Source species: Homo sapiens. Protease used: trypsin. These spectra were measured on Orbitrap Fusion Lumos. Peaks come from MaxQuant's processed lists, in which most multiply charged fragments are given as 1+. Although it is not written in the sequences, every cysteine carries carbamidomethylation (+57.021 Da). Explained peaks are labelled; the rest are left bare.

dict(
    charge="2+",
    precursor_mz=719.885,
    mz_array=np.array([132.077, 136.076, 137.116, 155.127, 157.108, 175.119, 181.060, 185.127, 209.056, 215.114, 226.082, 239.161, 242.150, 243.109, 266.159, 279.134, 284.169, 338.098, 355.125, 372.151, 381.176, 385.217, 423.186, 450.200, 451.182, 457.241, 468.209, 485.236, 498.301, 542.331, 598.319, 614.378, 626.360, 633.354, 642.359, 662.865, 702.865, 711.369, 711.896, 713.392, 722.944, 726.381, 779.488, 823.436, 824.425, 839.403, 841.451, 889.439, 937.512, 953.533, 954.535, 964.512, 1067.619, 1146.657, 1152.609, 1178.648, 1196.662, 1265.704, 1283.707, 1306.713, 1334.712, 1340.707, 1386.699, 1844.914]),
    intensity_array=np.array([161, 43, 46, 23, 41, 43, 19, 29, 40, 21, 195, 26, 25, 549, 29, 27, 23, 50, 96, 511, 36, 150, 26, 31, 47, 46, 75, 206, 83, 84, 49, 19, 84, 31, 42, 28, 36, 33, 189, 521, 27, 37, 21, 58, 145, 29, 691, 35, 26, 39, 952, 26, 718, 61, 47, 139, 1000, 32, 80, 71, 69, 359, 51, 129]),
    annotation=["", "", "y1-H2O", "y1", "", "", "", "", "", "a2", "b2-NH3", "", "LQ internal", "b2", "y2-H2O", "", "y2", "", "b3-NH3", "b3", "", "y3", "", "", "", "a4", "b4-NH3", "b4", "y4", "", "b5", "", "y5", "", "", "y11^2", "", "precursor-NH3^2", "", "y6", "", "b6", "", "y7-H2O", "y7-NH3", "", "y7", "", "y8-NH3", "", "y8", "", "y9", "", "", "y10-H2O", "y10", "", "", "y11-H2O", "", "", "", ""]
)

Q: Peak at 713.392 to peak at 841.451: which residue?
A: The gap amounts to 128.059; the matching residue is glutamine (Q) at residue mass 128.059.

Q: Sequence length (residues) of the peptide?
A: 12 amino acid residues.

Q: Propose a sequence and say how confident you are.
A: NQELLQSQLTEK(+8)
Confidence in the match: 99%
Other contenders: n/a

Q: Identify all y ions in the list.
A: y1, y2, y3, y4, y5, y6, y7, y8, y9, y10 and y11.